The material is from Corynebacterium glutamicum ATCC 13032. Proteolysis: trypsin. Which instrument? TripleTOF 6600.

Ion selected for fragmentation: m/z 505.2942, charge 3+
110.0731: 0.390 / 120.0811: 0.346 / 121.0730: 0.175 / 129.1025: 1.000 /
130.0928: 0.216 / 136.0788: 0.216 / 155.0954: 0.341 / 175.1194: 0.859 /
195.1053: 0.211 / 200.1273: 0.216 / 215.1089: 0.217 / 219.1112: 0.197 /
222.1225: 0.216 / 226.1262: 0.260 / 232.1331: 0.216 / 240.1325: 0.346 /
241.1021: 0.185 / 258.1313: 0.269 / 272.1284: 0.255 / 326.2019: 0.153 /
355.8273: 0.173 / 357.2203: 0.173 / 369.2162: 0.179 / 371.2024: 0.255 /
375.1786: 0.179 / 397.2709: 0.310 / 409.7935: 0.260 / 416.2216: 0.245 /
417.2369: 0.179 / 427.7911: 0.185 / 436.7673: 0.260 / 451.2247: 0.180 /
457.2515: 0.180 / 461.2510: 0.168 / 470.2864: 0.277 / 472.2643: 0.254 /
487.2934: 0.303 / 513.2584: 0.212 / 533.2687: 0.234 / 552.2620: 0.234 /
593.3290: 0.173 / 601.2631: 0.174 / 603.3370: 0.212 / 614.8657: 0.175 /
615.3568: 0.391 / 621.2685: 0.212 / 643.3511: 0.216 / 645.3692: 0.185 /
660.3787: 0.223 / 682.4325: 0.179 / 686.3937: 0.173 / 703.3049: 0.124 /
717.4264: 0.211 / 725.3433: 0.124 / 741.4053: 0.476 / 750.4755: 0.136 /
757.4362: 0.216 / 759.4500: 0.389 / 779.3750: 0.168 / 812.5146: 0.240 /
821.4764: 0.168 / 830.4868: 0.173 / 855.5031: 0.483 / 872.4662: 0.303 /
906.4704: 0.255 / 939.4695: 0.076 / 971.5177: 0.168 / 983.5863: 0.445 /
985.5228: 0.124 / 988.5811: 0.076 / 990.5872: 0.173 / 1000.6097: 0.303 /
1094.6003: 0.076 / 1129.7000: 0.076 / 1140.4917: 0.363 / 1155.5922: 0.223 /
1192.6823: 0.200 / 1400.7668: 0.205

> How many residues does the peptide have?
It has 13 residues.

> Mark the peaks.
175.1194 -> y1 +R, 660.3787 -> y5, 759.4500 -> y6 +V, 436.7673 -> y7++ +L, 1000.6097 -> y8 +K, 614.8657 -> y10++ +VE, 1400.7668 -> y12 +GD, 643.3511 -> y5-NH3, 855.5031 -> y7-NH3, 983.5863 -> y8-NH3, 369.2162 -> b7-H2O++, 757.4362 -> precursor++

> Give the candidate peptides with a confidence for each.
IGDVEKLVTEVRR
Estimated probability: 0.99